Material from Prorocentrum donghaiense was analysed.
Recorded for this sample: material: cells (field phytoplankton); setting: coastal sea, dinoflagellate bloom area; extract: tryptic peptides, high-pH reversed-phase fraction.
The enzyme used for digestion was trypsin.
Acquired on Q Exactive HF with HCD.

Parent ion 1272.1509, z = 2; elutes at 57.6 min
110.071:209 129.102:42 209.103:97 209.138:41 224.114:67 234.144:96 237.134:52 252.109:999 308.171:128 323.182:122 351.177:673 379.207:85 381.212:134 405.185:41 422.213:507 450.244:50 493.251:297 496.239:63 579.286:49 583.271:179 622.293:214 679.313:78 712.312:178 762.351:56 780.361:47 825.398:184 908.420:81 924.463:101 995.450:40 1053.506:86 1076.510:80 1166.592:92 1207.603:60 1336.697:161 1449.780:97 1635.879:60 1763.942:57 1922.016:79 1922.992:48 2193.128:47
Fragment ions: {"234.144": "y2", "381.212": "y3", "496.239": "y4", "583.271": "y5", "712.312": "y6", "825.398": "y7", "924.463": "y8", "1053.506": "y9", "1166.592": "y10", "1336.697": "y12", "1449.780": "y13", "1922.016": "y19", "2193.128": "y22", "252.109": "b2", "351.177": "b3", "422.213": "b4", "493.251": "b5", "622.293": "b6", "679.313": "b7", "1207.603": "b13", "129.102": "y1-H2O", "1076.510": "b12-H2O", "224.114": "a2", "323.182": "a3", "209.138": "int. HV-CO", "237.134": "int. HV", "308.171": "int. HVA", "379.207": "int. HVAA", "110.071": "imm H"}
Candidate: [Carbamyl]-AHVAAEGAGSSIIGLLEVIESDFSK - 0.90
Mods: carbamylation on the N-terminus; Theoretical neutral mass: 2542.2915 Da; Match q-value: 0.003; Neutral mass: 2542.287 Da; Stretches of unproven order: A1-H2, A8-I12, G14-L15, S24-K25